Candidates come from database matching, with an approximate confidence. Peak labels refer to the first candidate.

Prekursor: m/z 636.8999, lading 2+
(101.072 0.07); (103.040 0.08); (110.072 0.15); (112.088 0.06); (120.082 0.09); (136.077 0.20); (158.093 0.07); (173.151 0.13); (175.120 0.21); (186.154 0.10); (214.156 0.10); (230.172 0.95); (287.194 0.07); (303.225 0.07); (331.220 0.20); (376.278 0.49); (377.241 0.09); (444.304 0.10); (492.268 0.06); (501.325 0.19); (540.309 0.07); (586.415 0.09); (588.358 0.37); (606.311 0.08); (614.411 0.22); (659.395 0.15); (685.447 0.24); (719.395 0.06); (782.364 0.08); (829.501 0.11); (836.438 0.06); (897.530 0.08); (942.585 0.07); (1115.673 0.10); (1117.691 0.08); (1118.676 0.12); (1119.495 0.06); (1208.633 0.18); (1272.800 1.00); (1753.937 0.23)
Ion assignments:
ion	m/z
y1	376.278
y3	588.358
y4	659.395
y6	829.501
y7	942.585
b1	331.220
b2	444.304
b3	501.325
b4	614.411
b5	685.447
b7	897.530
a1	303.225
a4	586.415
p	1272.800
whole tag	230.172
Rank 1: (+229.16)-TLGLAPDK(+229.16)
Match probability: 0.99
Alternative assignments: -
PTMs: a TMT 6/10/11-plex tag on the N-terminus and a TMT 6/10/11-plex tag on K8; Theoretical neutral mass: 1271.7855 Da; Error: -0.2 ppm; Intensity explained: 63%; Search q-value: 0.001; Source protein: Aerobic-type carbon monoxide dehydrogenase homolog, large subunit (coxL2, Q0KDS2); Neutral mass: 1271.785 Da; Order not shown by the fragments: P6-D7

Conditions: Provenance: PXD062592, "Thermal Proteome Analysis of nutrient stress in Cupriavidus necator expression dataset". The sample was taken from Cupriavidus necator H16. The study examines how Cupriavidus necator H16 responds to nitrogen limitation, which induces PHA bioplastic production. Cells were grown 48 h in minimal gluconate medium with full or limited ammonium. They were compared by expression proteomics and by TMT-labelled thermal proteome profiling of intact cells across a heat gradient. Sample conditions: strain: H16; material: cells. Digestion was done with trypsin. Tandem mass spectra were obtained on Q Exactive. Processing: isotope clusters collapsed and converted to charge 1; other peaks left as measured.